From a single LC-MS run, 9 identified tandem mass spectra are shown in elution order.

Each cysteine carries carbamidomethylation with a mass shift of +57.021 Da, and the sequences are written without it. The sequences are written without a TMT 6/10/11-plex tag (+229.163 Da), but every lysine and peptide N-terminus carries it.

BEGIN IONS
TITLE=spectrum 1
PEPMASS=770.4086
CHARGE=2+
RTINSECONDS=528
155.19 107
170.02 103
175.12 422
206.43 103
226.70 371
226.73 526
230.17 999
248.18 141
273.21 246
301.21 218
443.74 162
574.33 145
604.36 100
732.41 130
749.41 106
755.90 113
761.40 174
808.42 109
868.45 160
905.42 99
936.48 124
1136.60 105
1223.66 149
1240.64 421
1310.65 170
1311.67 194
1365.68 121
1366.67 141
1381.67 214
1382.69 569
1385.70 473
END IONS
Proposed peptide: SSSLQTASSSSIR
Est. probability: 90%
Elemental formula: C59[13C]4H111N18[15N]O25; Intensity explained: 36%
Fragment ions: y1 = 175.12, y8 = 808.42, y9 = 936.48, y11 = 1136.60, y12 = 1223.66, b4 = 604.36, b5 = 732.41, b12 = 1365.68, precursor-H2O++ = 761.40, whole tag = 230.17, b12 M+1 = 1366.67

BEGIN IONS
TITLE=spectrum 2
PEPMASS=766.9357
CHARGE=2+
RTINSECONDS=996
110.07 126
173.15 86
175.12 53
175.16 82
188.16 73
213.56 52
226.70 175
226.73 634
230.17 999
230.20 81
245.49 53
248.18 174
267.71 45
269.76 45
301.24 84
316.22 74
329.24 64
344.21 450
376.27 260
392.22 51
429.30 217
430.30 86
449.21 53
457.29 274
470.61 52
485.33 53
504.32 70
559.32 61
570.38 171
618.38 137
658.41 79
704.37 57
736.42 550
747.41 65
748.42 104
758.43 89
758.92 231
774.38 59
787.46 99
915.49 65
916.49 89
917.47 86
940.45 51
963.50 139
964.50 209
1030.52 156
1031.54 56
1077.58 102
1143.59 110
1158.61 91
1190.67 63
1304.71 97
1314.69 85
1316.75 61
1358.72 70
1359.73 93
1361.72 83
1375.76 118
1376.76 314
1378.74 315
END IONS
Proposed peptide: NLLSEENQK
Est. probability: 99%
Elemental formula: C60[13C]8H115N15[15N]2O22; Intensity explained: 35%
Fragment ions: y1 = 376.27, y2 = 504.32, y3 = 618.38, y4 = 747.41, y6 = 963.50, b1 = 344.21, b2 = 457.29, b3 = 570.38, b6 = 915.49, a1 = 316.22, a2 = 429.30, precursor-NH3++ = 758.43, whole tag = 230.17

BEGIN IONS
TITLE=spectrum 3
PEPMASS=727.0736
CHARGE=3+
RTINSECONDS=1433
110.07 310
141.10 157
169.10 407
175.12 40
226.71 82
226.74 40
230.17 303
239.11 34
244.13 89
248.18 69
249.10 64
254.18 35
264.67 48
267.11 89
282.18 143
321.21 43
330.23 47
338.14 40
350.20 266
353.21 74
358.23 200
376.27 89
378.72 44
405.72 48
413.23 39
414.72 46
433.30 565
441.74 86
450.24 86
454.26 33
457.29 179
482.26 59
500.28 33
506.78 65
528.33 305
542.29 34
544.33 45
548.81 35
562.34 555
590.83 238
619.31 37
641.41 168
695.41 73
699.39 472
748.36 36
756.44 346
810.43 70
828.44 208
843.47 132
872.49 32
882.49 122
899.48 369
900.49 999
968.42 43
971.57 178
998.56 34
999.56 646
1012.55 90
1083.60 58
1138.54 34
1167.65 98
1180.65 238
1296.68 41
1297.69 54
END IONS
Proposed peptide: QVALDSGVPAIAEHEGK
Est. probability: 99%
Elemental formula: C90[13C]8H161N23[15N]2O30; Intensity explained: 90%
Fragment ions: y1 = 376.27, y2 = 433.30, y3 = 562.34, y4 = 699.39, y4++ = 350.20, y5 = 828.44, y5++ = 414.72, y6 = 899.48, y6++ = 450.24, y7 = 1012.55, y7++ = 506.78, y8 = 1083.60, y9 = 1180.65, y9++ = 590.83, b1 = 358.23, b2 = 457.29, b3 = 528.33, b4 = 641.41, b5 = 756.44, b6 = 843.47, b7 = 900.49, b8 = 999.56, b10 = 1167.65, y3-H2O = 544.33, y5-H2O = 810.43, y5-H2O++ = 405.72, b7-H2O = 882.49, a1 = 330.23, a7 = 872.49, a8 = 971.57, int. PA-CO = 141.10, int. PA = 169.10, int. EH-CO = 239.11, int. SGV = 244.13, int. EH-H2O = 249.10, int. EH = 267.11, int. PAI = 282.18, int. AEH = 338.14, int. PAIA = 353.21, int. PAIAE = 482.26, int. PAIAEH = 619.31, H immonium = 110.07, whole tag = 230.17

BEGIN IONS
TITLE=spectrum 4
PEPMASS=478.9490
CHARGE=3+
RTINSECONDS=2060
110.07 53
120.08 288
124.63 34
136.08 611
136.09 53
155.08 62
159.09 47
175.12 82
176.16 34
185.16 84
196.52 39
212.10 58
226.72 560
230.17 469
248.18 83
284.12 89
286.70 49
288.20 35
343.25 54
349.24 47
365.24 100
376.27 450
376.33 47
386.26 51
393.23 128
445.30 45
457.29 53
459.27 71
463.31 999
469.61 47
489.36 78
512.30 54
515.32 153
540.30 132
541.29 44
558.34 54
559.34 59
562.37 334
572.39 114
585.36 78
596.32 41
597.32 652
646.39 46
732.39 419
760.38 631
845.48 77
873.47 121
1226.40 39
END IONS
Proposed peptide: YFGYLVSK
Est. probability: 99%
Elemental formula: C65[13C]8H109N11[15N]2O16; Intensity explained: 69%
Fragment ions: y1 = 376.27, y2 = 463.31, y3 = 562.37, b1 = 393.23, b2 = 540.30, b3 = 597.32, b4 = 760.38, b5 = 873.47, y2-H2O = 445.30, a1 = 365.24, a2 = 512.30, a4 = 732.39, a5 = 845.48, F immonium = 120.08, Y immonium = 136.08, whole tag = 230.17

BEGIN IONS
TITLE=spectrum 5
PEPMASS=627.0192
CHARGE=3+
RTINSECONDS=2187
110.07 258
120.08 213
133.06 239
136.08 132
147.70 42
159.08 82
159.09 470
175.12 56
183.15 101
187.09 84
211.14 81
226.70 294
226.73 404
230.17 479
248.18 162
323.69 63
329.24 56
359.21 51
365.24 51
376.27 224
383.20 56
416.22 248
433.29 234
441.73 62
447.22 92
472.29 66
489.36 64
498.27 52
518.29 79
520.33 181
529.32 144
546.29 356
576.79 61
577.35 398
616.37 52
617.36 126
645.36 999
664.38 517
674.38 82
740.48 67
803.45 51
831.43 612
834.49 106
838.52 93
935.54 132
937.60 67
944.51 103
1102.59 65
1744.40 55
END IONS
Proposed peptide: GCVVWITGLSGSGK
Est. probability: 99%
Elemental formula: C78[13C]8H141N19[15N]2O23S; Intensity explained: 61%
Fragment ions: y1 = 376.27, y2 = 433.29, y3 = 520.33, y4 = 577.35, y5 = 664.38, y7 = 834.49, y8 = 935.54, b2 = 447.22, b3 = 546.29, b4 = 645.36, b5 = 831.43, b6 = 944.51, b8 = 1102.59, y5-H2O++ = 323.69, a3 = 518.29, a4 = 617.36, a5 = 803.45, int. TG = 159.08, W immonium = 159.09, whole tag = 230.17

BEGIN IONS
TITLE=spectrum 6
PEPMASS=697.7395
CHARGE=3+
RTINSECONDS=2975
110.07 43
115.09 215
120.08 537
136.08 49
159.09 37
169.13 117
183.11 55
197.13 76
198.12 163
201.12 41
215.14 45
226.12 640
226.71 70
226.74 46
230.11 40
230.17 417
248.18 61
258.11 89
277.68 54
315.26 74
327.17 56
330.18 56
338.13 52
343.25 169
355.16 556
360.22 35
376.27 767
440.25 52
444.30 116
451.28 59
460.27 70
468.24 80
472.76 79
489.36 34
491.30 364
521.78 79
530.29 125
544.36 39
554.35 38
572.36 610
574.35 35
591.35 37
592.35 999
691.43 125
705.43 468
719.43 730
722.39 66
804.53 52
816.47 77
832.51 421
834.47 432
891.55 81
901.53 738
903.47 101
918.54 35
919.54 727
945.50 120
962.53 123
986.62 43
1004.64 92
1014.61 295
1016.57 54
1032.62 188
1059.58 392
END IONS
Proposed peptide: ITQFLSLPQEITDK
Est. probability: 99%
Elemental formula: C90[13C]8H161N19[15N]2O28; Intensity explained: 88%
Fragment ions: y1 = 376.27, y2 = 491.30, y3 = 592.35, y4 = 705.43, y5 = 834.47, y6 = 962.53, y7 = 1059.58, y7++ = 530.29, b1 = 343.25, b2 = 444.30, b3 = 572.36, b4 = 719.43, b5 = 832.51, b6 = 919.54, b7 = 1032.62, y5-H2O = 816.47, y6-NH3 = 945.50, y6-H2O++ = 472.76, y7-NH3++ = 521.78, b3-H2O = 554.35, b6-H2O = 901.53, b7-H2O = 1014.61, a1 = 315.26, a3 = 544.36, a4 = 691.43, a6 = 891.55, a7 = 1004.64, int. LS-H2O = 183.11, int. IT-H2O = 197.13, int. PQ-CO = 198.12, int. LS = 201.12, int. IT = 215.14, int. PQ = 226.12, int. TQ = 230.11, int. QE = 258.11, int. PQE = 355.16, int. LPQE = 468.24, F immonium = 120.08, whole tag = 230.17

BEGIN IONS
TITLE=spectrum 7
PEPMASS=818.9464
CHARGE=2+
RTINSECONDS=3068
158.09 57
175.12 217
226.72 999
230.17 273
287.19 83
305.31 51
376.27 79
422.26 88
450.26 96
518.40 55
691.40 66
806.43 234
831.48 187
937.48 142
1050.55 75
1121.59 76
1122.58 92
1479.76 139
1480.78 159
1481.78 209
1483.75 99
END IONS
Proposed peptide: GYLQDMLALVER
Est. probability: 99%
Elemental formula: C70[13C]4H122N17[15N]O21S; Intensity explained: 44%
Fragment ions: y1 = 175.12, y7 = 831.48, b1 = 287.19, b2 = 450.26, b4 = 691.40, b5 = 806.43, b7 = 1050.55, b8 = 1121.59, y1-NH3 = 158.09, a2 = 422.26, whole tag = 230.17, b8 M+1 = 1122.58

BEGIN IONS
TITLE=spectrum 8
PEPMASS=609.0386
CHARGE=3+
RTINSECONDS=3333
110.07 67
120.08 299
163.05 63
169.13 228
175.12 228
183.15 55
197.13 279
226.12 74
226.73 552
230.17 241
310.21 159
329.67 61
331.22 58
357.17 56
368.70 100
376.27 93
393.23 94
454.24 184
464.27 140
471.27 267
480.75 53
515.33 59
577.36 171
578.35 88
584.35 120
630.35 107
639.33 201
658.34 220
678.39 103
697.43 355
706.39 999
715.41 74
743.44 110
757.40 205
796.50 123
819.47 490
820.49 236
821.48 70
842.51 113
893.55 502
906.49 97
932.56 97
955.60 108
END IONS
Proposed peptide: YALELLPVILPQAR
Est. probability: 99%
Elemental formula: C84[13C]4H146N19[15N]O21; Intensity explained: 66%
Fragment ions: y1 = 175.12, y4 = 471.27, y5 = 584.35, y6 = 697.43, y7 = 796.50, y8 = 893.55, b1 = 393.23, b2 = 464.27, b3 = 577.36, b4 = 706.39, b5 = 819.47, b6 = 932.56, y4-NH3 = 454.24, a4 = 678.39, int. PV-CO = 169.13, int. PV = 197.13, int. PQ = 226.12, int. LPV = 310.21, whole tag = 230.17, b3 M+1 = 578.35, b5 M+1 = 820.49, b5 M+2 = 821.48

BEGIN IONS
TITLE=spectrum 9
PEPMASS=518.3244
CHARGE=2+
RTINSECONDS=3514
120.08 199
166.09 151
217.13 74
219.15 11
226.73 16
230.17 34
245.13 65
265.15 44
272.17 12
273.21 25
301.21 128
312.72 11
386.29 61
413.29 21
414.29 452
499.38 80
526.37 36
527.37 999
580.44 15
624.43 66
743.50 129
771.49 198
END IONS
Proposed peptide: ALIPFVF
Est. probability: 99%
Elemental formula: C51[13C]4H83N8[15N]O10; Intensity explained: 96%
Fragment ions: y1 = 166.09, y2 = 265.15, b1 = 301.21, b2 = 414.29, b3 = 527.37, b4 = 624.43, b5 = 771.49, a1 = 273.21, a2 = 386.29, a3 = 499.38, a5 = 743.50, int. PF-CO = 217.13, int. PF = 245.13, F immonium = 120.08, whole tag = 230.17

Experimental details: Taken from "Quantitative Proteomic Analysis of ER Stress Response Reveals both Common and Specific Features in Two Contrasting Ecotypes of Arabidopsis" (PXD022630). The sample is from Arabidopsis thaliana. Experimental condition: material: whole seedlings. Enzymatic digestion was performed using trypsin. Data were collected with HCD fragmentation on Q Exactive.